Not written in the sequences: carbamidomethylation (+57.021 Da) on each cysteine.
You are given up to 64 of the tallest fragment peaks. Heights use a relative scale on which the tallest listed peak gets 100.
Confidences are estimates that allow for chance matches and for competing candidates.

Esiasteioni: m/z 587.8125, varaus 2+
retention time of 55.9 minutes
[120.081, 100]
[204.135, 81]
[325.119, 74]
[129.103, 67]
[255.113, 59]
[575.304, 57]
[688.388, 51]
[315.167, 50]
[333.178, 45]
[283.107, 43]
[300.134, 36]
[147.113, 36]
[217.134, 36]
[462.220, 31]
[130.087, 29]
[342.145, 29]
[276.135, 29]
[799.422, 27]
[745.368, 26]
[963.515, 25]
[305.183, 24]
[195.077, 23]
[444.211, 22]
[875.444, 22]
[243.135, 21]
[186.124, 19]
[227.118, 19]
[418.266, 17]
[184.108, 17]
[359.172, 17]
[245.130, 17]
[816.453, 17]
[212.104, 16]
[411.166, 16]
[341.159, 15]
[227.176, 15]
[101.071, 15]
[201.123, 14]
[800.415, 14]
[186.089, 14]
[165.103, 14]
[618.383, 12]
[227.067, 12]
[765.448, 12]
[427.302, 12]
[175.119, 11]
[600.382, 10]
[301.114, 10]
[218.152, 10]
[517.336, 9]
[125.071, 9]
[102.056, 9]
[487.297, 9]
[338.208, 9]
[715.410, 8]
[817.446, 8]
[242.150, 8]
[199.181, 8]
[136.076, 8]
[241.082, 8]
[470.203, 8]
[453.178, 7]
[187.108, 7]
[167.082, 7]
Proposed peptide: NPFQILEEGK (0.99)
Modifications: none | Monoisotopic mass: 1173.6030 Da | Bond coverage: 8 of 9 | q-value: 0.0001 | Measured neutral mass: 1173.610 Da | Order not fixed by the main ion series: N1-P2
Explained peaks: 147.113 = y1 | 204.135 = y2 | 333.178 = y3 | 462.220 = y4 | 575.304 = y5 | 688.388 = y6 | 816.453 = y7 | 963.515 = y8 | 212.104 = b2 | 359.172 = b3 | 129.103 = y1-H2O | 130.087 = y1-NH3 | 186.124 = y2-H2O | 187.108 = y2-NH3 | 315.167 = y3-H2O | 444.211 = y4-H2O | 799.422 = y7-NH3 | 195.077 = b2-NH3 | 341.159 = b3-H2O | 342.145 = b3-NH3 | 470.203 = b4-NH3 | 184.108 = a2 | 199.181 = internal-IL-CO | 217.134 = internal-PF-CO | 227.176 = internal-IL | 242.150 = internal-QI | 243.135 = internal-LE | 245.130 = internal-PF | 276.135 = internal-FQ | 101.071 = Q immonium | 102.056 = E immonium | 120.081 = F immonium

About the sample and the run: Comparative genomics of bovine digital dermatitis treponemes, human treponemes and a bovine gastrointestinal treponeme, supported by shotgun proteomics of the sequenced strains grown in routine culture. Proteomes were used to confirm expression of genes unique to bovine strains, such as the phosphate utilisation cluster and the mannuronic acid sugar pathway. Conditions of this sample: organism: Treponema sp. T19; material: cell pellet. The peptides come from proteins digested with trypsin. Source instrument: Q Exactive.